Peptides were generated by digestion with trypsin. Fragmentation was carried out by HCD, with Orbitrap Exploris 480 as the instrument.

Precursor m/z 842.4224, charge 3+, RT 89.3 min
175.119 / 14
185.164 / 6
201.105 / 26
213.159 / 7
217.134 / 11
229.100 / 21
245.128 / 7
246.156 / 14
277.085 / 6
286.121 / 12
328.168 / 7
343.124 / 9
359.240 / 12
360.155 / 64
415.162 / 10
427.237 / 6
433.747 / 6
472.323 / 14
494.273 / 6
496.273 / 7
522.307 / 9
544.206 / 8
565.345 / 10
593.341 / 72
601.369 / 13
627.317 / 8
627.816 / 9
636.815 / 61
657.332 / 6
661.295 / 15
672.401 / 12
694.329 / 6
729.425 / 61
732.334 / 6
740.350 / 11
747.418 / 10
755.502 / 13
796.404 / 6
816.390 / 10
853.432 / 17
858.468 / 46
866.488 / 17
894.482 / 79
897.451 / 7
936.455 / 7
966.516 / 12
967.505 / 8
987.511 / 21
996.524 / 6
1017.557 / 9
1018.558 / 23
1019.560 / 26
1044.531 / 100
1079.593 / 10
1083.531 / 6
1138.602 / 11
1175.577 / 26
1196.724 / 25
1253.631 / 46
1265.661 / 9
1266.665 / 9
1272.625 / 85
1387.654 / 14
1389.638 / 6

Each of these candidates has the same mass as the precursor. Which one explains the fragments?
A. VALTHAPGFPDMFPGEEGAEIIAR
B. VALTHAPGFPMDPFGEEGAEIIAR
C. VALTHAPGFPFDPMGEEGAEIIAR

The answer is C. Matched b and y ions stand at 16 for A, 16 for B and 24 for C.

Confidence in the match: 0.99
Peaks accounted for: 175.119 y1; 201.105 internal-PM-CO; 217.134 internal-FP-CO; 229.100 internal-PM; 245.128 internal-FP; 246.156 y2; 286.121 internal-PMG; 359.240 y3; 360.155 internal-PFD; 415.162 internal-PMGE; 472.323 y4; 496.273 b10++; 522.307 b5; 544.206 internal-PMGEE; 565.345 a6; 593.341 b6; 601.369 y5; 627.317 b12++; 627.816 y12-H2O++; 636.815 y12++; 661.295 internal-PGFPFD; 672.401 y6; 694.329 y13++; 729.425 y7; 747.418 b8; 816.390 y15++; 858.468 y8; 866.488 a9; 894.482 b9; 987.511 y9; 1044.531 y10; 1138.602 b11; 1175.577 y11; 1253.631 b12; 1272.625 y12; 1387.654 y13